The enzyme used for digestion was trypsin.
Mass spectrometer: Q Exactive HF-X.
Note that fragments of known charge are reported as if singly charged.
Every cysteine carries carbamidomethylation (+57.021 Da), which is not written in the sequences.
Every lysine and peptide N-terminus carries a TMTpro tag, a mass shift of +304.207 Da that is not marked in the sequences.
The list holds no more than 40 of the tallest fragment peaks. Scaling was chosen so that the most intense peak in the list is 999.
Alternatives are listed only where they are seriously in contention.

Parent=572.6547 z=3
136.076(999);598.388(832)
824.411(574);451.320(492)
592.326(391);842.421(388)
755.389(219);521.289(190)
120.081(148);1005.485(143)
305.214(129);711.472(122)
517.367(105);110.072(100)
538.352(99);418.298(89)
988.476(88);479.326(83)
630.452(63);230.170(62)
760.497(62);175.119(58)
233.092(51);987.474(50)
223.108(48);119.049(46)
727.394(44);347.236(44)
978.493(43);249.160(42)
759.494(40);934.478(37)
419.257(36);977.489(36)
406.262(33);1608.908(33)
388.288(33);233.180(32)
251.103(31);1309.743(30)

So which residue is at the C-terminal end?
The residue is lysine (K).

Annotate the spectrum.
immonium F = 120.081, immonium Y = 136.076, int. YS-CO = 223.108, int. YS-H2O = 233.092, int. YS = 251.103, intact tag = 305.214, b1 = 406.262, y1 = 451.320, b2 = 521.289, b3 = 592.326, y2 = 598.388, y3 = 711.472, a4 = 727.394, b4 = 755.389, b5-H2O = 824.411, b5 = 842.421, a6 = 977.489, a6 isotope = 978.493, b6-H2O = 987.474, b6 = 1005.485

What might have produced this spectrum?
1) TDAYSYIFK: 0.99

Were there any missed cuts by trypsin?
Zero missed sites.

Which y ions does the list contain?
y1, y2 and y3.